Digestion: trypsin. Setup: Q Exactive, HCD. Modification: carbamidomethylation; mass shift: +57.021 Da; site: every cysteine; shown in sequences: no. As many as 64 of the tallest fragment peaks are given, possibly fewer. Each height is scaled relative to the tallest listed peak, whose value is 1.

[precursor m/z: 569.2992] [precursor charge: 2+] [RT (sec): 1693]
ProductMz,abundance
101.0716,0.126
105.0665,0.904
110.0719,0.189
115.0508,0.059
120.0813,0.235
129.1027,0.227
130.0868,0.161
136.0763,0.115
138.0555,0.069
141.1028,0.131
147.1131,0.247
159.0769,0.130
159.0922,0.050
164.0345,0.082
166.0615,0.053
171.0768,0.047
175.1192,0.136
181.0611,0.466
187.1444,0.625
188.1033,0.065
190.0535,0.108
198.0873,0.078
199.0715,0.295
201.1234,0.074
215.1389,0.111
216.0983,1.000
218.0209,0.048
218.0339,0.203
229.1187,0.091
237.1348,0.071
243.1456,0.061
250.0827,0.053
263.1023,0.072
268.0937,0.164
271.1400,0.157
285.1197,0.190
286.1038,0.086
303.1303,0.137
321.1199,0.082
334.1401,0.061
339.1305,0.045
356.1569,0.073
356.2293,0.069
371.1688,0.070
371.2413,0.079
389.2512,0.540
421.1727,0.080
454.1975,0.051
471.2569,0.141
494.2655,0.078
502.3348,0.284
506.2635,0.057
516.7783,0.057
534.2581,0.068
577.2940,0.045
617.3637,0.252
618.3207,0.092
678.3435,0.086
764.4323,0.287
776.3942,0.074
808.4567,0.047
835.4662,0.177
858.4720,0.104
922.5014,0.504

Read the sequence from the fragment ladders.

With m/z 569.2992 and charge 2+, the precursor has a neutral mass of 1136.584 Da.

y series (read from the C-terminus; start 19.018, water plus a proton):
y1 147.1131: +128.0953 = K
y? 389.2512: +242.1381 = a mass that would fit E + L/I, or K + N
y? 502.3348: +113.0836 = L/I
y? 617.3637: +115.0289 = D
y? 764.4323: +147.0686 = F
y? 835.4662: +71.0339 = A
y? 922.5014: +87.0352 = S
Spacing between the final y ion and MH+: 215.09 = a mass that would fit N + T, or Q + S

b series, N-terminal residue first, counted from a proton (1.007):
b2 216.0983: +215.0910 = a mass that would fit N + T, or Q + S
b3 303.1303: +87.0320 = S

The steps fix [215.0910 Da]SAFDL[242.1381 Da]K, where a mass stands for residues that they leave open. L = Leu or Ile.

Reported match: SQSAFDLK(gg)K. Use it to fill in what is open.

215.0910: SQ, 215.091 by calculation
242.1381: K(gg), 242.138 by calculation
Its calculated mass is 1136.583 Da, and the precursor gives 1136.584.

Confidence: 99%
Matched peaks:
| m/z | ion |
|---|---|
| 147.1131 | y1 |
| 389.2512 | y2 |
| 502.3348 | y3 |
| 617.3637 | y4 |
| 764.4323 | y5 |
| 835.4662 | y6 |
| 922.5014 | y7 |
| 216.0983 | b2 |
| 303.1303 | b3 |
| 129.1027 | y1-H2O |
| 130.0868 | y1-NH3 |
| 371.2413 | y2-H2O |
| 516.7783 | y8-H2O^2 |
| 198.0873 | b2-H2O |
| 199.0715 | b2-NH3 |
| 285.1197 | b3-H2O |
| 286.1038 | b3-NH3 |
| 356.1569 | b4-H2O |
| 188.1033 | a2 |
| 159.0769 | SA internal |
| 201.1234 | DL-CO internal |
| 229.1187 | DL internal |
| 263.1023 | FD internal |
| 334.1401 | AFD internal |
| 356.2293 | LK(gg) internal |
| 421.1727 | SAFD internal |
| 471.2569 | DLK(gg) internal |
| 101.0716 | imm(Q) |
| 120.0813 | imm(F) |